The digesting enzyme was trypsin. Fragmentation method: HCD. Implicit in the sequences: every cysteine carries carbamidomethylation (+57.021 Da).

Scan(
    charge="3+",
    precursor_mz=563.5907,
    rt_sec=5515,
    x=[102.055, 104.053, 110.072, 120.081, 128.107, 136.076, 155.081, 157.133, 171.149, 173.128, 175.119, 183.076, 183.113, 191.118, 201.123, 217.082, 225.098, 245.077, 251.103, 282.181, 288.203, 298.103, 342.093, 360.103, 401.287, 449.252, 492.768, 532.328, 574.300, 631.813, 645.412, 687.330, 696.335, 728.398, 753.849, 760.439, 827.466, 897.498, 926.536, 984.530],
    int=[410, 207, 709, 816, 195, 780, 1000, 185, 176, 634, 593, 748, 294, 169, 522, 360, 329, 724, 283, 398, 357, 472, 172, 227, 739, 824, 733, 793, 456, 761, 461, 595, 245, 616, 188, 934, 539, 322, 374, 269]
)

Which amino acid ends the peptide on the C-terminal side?
Arginine (R)

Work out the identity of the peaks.
- 175.119: y1
- 288.203: y2
- 401.287: y3
- 532.328: y4
- 645.412: y5
- 760.439: y6
- 897.498: y7
- 449.252: y7²⁺
- 984.530: y8
- 492.768: y8²⁺
- 574.300: y9²⁺
- 631.813: y10²⁺
- 696.335: y11²⁺
- 753.849: y12²⁺
- 183.076: b2
- 298.103: b3
- 687.330: y11-H2O²⁺
- 155.081: a2
- 217.082: int. DE-CO
- 225.098: int. SH
- 245.077: int. DE
- 251.103: int. YS
- 342.093: int. DED-H2O
- 360.103: int. DED
- 102.055: Imm-E
- 104.053: Imm-M
- 110.072: Imm-H
- 136.076: Imm-Y

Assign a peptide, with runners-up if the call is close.
[Gln->pyro-Glu]-QADEDYSHDLMLLR [0.99]